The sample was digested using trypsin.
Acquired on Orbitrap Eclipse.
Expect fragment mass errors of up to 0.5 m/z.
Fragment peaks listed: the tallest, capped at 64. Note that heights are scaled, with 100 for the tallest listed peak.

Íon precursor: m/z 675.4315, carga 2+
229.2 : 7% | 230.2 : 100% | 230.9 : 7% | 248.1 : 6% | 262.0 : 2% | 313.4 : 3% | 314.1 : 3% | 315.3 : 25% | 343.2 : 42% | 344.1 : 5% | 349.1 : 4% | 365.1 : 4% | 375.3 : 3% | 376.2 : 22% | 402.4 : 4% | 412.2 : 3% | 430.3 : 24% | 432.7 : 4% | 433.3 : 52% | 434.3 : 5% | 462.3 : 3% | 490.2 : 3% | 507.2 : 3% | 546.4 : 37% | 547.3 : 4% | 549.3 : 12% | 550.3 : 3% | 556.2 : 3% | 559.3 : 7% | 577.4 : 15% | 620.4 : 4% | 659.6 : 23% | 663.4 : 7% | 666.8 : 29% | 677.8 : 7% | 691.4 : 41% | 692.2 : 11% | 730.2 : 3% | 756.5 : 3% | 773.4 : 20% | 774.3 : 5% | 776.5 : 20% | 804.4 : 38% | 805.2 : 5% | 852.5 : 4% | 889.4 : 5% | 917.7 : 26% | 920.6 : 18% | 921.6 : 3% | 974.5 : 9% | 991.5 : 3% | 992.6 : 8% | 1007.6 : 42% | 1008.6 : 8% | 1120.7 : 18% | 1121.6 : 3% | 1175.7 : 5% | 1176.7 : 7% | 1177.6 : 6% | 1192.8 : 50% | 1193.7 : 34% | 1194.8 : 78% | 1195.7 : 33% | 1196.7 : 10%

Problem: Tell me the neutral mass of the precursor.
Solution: First m/z − 1.00728, then × 2: 1348.848 Da.

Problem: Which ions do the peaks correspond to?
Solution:
315.3 a1
343.2 b1
376.2 y1
402.4 a2
412.2 b2-H2O
430.3 b2
433.3 y2
434.3 y2 13C
546.4 y3
547.3 y3 13C
549.3 a3
559.3 b3-H2O
577.4 b3
659.6 y4
663.4 a4
691.4 b4
692.2 b4 13C
756.5 y5-NH3
773.4 y5
774.3 y5 13C
776.5 a5
804.4 b5
917.7 b6
920.6 y6
921.6 y6 13C
974.5 b7
1007.6 y7
1008.6 y7 13C

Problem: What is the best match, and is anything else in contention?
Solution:
1. [+229.1629]-LSFNLLGK[+229.1629] | near certain, 99%